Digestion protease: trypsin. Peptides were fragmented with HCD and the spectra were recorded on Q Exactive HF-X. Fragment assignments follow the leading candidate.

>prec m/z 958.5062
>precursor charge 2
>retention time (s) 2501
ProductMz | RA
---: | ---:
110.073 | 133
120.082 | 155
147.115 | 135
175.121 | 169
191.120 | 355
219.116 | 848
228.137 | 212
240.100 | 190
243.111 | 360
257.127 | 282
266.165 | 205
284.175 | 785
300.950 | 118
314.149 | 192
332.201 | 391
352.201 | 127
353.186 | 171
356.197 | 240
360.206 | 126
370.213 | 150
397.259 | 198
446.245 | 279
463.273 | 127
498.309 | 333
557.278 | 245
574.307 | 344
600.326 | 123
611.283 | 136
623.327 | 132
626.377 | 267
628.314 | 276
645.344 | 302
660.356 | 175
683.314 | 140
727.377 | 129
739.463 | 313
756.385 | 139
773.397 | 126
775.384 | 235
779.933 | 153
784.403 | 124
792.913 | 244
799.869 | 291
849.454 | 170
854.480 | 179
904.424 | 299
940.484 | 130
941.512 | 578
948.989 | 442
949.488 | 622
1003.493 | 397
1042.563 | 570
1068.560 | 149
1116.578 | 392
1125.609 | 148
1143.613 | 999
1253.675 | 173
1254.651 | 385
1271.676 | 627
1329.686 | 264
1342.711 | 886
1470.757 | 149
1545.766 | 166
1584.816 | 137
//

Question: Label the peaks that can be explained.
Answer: 147.12 y(1)+ +K, 284.18 y(2)+ +H, 397.26 y(3)+ +I, 498.31 y(4)+ +T, 854.48 y(7)+ +DIQ, 941.51 y(8)+ +S, 1042.56 y(9)+ +T, 1143.61 y(10)+ +T, 1271.68 y(11)+ +Q, 1342.71 y(12)+ +A, 1584.82 y(14)+ +NQ, 792.91 y(14)++, 849.45 y(15)++ +L, 219.12 b(2)+ +AF, 332.20 b(3)+ +L, 446.25 b(4)+ +N, 574.31 b(5)+ +Q, 645.34 b(6)+ +A, 773.40 b(7)+ +Q, 266.17 y(2)-H2O+, 1125.61 y(10)-H2O+, 1254.65 y(11)-NH3+, 727.38 y(13)-NH3++, 784.40 y(14)-NH3++, 557.28 b(5)-NH3+, 628.31 b(6)-NH3+, 191.12 a(2)+, 228.14 int. LN, 243.11 int. NQ, 314.15 int. NQA, 352.20 int. TIH, 356.20 int. LNQ, 110.07 imm H, 120.08 imm F

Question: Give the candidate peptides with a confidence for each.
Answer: AFLNQAQTTSDIQTIHK - confident
Likely also present: QQLSEGGVIVEDTAQGQR (2+), giving 175.12 y(1)+, 257.13 b(2)+, 360.21 y(3)+, 370.21 b(3)+, 904.42 y(8)+, 1003.49 y(9)+, 1116.58 y(10)+, 1329.69 y(13)+, 1545.77 y(15)+